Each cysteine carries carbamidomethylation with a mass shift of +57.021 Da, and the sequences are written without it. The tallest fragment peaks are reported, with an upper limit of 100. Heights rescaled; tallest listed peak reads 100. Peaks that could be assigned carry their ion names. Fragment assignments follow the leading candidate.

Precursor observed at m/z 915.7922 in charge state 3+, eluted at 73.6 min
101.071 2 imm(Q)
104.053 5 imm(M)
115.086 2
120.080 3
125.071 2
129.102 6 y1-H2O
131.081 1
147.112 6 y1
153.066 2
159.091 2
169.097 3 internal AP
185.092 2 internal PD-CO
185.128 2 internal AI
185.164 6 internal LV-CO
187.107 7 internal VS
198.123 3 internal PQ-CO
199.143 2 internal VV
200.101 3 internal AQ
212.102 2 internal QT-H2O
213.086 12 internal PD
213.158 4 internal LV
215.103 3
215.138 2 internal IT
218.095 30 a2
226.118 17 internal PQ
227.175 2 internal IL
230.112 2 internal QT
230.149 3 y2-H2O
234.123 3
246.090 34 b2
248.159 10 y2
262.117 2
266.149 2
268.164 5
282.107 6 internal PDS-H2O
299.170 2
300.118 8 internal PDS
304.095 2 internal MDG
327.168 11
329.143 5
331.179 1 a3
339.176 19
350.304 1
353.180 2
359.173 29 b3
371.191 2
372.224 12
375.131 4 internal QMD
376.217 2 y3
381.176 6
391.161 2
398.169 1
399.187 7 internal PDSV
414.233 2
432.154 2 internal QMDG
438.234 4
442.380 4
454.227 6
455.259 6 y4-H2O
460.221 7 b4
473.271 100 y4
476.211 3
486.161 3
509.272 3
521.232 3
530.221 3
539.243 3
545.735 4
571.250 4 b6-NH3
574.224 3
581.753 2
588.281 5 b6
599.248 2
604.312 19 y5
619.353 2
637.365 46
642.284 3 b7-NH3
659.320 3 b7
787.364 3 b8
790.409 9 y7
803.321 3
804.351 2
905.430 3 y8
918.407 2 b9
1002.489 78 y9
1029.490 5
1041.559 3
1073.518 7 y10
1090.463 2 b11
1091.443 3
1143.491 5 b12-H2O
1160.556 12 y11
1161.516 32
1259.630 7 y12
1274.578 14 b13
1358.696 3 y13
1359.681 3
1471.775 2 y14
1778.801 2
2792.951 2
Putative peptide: NMITGAAQMDGAILVVSAPDSVMPQTK
Match probability: 0.99
Mods: none
Formula: C116H197N31O39S3
Monoisotopic mass: 2744.3547 Da
Precursor error: +0.0 ppm
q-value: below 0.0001
Source protein: Elongation factor Tu (tuf, A0AA87NW34)
Residues: 91-117
Precursor neutral mass: 2744.355 Da
Order not fixed by the main ion series: N1-M2, G5-A6, D10-G11, A12-I13, S21-V22
Likely co-fragmented peptide: DVNFEWGTFVPPAPAGK (2+), giving b2 215.103, b3 329.143, y4 372.224, b4 476.211, y7 637.365

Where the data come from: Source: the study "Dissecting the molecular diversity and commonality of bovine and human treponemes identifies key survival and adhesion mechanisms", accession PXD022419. The sample: material: cell pellet. Peptides were produced with trypsin as the protease. Instrument of acquisition: Q Exactive.